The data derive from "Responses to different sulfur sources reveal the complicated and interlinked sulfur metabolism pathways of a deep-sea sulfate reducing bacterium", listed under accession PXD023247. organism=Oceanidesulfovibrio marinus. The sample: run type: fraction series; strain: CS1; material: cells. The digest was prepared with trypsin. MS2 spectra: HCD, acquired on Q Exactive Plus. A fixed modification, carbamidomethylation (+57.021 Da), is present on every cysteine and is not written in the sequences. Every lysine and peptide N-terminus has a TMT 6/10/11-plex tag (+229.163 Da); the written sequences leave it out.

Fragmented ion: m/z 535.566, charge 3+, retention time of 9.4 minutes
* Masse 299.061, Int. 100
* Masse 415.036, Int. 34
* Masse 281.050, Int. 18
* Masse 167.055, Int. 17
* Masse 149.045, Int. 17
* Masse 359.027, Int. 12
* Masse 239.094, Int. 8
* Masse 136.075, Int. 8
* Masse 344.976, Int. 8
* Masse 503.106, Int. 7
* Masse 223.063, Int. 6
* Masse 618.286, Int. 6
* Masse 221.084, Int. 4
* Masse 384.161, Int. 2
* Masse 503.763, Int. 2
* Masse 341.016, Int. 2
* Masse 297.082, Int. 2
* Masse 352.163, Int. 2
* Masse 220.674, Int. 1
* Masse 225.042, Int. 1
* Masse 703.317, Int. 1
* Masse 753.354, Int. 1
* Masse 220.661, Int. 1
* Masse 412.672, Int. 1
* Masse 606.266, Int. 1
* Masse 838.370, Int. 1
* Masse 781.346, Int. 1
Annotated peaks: 384.161 [y7(2+)] | 412.672 [y8(2+) +G] | 618.286 [b5] | 781.346 [b6 +Y] | 838.370 [b7 +G] | 606.266 [y6-CH4SO] | 703.317 [y7-CH4SO] | 352.163 [y7-CH4SO(2+)] | 753.354 [a6] | 136.075 [imm(Y)]
Ranking: {"GGCGGYGPGM[Oxidation]M[Oxidation]GSR": "tentative"}